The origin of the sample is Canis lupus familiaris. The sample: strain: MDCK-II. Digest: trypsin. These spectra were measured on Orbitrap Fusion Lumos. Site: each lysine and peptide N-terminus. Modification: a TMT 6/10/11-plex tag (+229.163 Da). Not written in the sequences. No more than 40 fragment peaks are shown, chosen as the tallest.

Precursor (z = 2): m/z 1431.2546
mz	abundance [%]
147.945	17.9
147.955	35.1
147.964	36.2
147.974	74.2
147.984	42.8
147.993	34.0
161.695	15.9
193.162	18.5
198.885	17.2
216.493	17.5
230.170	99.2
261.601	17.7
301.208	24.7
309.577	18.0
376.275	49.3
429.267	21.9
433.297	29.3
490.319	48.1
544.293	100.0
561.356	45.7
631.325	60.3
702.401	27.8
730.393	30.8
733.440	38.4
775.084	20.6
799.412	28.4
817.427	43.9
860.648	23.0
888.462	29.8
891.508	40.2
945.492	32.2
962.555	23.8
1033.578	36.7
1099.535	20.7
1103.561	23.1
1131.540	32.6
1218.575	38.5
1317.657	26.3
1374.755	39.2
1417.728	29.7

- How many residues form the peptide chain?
  The peptide is 28 residues long.

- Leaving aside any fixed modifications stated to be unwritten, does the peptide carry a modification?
  Nope.

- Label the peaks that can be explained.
  376.275 y1+ +K, 490.319 y2+ +N, 561.356 y3+ +A, 733.440 y5+ +TA, 891.508 y7+ +SA, 962.555 y8+ +A, 1033.578 y9+ +A, 1374.755 y14+, 301.208 b1+ +A, 429.267 b2+ +Q, 544.293 b3+ +D, 631.325 b4+ +S, 730.393 b5+ +V, 817.427 b6+ +S, 888.462 b7+ +A, 945.492 b8+ +G, 1131.540 b10+ +GE, 1218.575 b11+ +S, 1317.657 b12+ +V, 799.412 b6-H2O+, 702.401 a5+, 1103.561 a10+, 230.170 tag ion

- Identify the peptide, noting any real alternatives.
  1. AQDSVSAGGESVVAGAAAAAASATAANK	0.99

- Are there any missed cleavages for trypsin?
  Zero missed sites.